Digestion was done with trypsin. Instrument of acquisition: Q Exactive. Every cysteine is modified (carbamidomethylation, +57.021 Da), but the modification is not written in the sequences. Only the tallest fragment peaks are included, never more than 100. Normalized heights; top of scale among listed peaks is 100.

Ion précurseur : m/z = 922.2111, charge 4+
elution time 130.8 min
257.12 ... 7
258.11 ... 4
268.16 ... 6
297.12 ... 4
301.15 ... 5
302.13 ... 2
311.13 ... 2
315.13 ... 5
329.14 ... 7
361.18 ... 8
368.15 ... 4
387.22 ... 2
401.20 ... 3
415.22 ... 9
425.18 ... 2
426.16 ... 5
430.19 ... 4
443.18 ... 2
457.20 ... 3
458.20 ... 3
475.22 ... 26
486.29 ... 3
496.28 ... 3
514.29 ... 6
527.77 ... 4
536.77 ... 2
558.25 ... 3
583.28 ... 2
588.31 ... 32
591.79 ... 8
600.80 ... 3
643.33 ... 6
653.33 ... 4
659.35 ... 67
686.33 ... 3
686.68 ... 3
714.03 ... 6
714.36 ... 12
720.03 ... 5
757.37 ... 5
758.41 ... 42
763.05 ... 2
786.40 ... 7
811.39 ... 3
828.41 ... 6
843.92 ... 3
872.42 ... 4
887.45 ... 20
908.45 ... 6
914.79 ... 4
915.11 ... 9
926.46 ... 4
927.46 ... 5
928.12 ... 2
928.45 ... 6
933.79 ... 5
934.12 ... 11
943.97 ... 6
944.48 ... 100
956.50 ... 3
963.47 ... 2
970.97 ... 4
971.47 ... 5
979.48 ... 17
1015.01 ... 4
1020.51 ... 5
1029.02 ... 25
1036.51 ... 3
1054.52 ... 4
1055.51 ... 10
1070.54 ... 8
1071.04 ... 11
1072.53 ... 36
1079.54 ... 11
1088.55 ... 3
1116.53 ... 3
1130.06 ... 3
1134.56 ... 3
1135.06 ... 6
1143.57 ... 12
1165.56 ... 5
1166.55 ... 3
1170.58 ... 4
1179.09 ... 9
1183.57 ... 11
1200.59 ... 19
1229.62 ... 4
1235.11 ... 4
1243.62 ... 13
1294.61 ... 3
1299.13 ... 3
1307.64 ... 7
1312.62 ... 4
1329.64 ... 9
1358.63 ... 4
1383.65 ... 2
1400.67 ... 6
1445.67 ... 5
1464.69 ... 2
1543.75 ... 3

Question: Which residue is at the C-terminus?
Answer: Arginine, symbol R.

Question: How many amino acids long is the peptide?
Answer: The peptide is 34 residues long.

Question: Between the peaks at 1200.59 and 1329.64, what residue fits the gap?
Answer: The gap comes to 129.05. The residue that fits is glutamate (E), residue mass 129.04.

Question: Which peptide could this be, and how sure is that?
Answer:
#1 LTAEVENAKCQNSKLEAAVTQAEQQGEVALNDAR (0.99)

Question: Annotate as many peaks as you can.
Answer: 361.18 -> y3, 475.22 -> y4, 588.31 -> y5, 659.35 -> y6, 758.41 -> y7, 887.45 -> y8, 944.48 -> y9, 1072.53 -> y10, 536.77 -> y10^2, 1200.59 -> y11, 600.80 -> y11^2, 1329.64 -> y12, 1400.67 -> y13, 415.22 -> b4, 514.29 -> b5, 643.33 -> b6, 757.37 -> b7, 828.41 -> b8, 956.50 -> b9, 1116.53 -> b10, 1358.63 -> b12, 1445.67 -> b13, 843.92 -> b15^2, 908.45 -> b16^2, 943.97 -> b17^2, 979.48 -> b18^2, 653.33 -> b18^3, 1029.02 -> b19^2, 1079.54 -> b20^2, 720.03 -> b20^3, 1143.57 -> b21^2, 1179.09 -> b22^2, 786.40 -> b22^3, 1243.62 -> b23^2, 1307.64 -> b24^2, 914.79 -> b25^3, 933.79 -> b26^3, 1464.69 -> b27^2, 458.20 -> y4-NH3, 926.46 -> y9-H2O, 927.46 -> y9-NH3, 1054.52 -> y10-H2O, 1055.51 -> y10-NH3, 527.77 -> y10-H2O^2, 1183.57 -> y11-NH3, 591.79 -> y11-H2O^2, 1312.62 -> y12-NH3, 1383.65 -> y13-NH3, 268.16 -> b3-H2O, 496.28 -> b5-H2O, 811.39 -> b8-NH3, 970.97 -> b18-NH3^2, 1020.51 -> b19-NH3^2, 1070.54 -> b20-H2O^2, 1071.04 -> b20-NH3^2, 1134.56 -> b21-H2O^2, 1135.06 -> b21-NH3^2, 1170.58 -> b22-NH3^2, 1235.11 -> b23-NH3^2, 1299.13 -> b24-NH3^2, 387.22 -> a4, 486.29 -> a5, 257.12 -> int(QQ), 258.11 -> int(EQ), 297.12 -> int(ENA-H2O), 301.15 -> int(TQA), 311.13 -> int(QAE-H2O), 315.13 -> int(ENA), 329.14 -> int(QAE), 401.20 -> int(TAEV), 430.19 -> int(TQAE), 443.18 -> int(EQQG), 457.20 -> int(QAEQ), 915.11 -> b25^3 13C, 928.45 -> y9-NH3 13C, 934.12 -> b26^3 13C

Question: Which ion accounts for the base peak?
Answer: The peak at m/z 944.48 comes from y9, that is, the last 9 residues (GEVALNDAR), charge 1+.

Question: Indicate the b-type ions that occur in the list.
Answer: b4, b5, b6, b7, b8, b9, b10, b12, b13, b15, b16, b17, b18, b19, b20, b21, b22, b23, b24, b25, b26 and b27.

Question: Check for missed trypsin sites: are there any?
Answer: 2 found, after K9 and K14.